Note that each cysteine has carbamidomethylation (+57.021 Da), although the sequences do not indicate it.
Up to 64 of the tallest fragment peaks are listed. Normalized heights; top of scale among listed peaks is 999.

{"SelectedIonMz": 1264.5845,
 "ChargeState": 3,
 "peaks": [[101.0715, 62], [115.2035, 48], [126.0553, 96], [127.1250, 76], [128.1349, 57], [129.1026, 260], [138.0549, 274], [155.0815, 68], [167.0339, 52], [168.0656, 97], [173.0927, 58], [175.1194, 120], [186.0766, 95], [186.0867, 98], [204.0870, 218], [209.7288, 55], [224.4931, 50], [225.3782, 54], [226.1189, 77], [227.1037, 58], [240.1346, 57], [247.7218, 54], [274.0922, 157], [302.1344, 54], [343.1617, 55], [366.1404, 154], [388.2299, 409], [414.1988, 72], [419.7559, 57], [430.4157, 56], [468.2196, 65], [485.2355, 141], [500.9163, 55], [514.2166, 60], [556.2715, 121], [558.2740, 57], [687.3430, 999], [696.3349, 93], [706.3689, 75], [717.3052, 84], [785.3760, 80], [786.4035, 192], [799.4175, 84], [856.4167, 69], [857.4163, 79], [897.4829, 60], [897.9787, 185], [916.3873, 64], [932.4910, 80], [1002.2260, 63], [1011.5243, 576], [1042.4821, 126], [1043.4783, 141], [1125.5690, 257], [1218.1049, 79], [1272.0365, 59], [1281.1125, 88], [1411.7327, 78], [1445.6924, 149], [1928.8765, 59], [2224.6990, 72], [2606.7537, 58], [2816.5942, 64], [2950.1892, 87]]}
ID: unidentified
Observed mass: 3790.732 Da

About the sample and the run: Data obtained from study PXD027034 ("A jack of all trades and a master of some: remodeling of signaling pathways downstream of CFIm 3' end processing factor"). This one is from Homo sapiens. The sample: material: cultured cells (cell line). The data come from Q Exactive HF.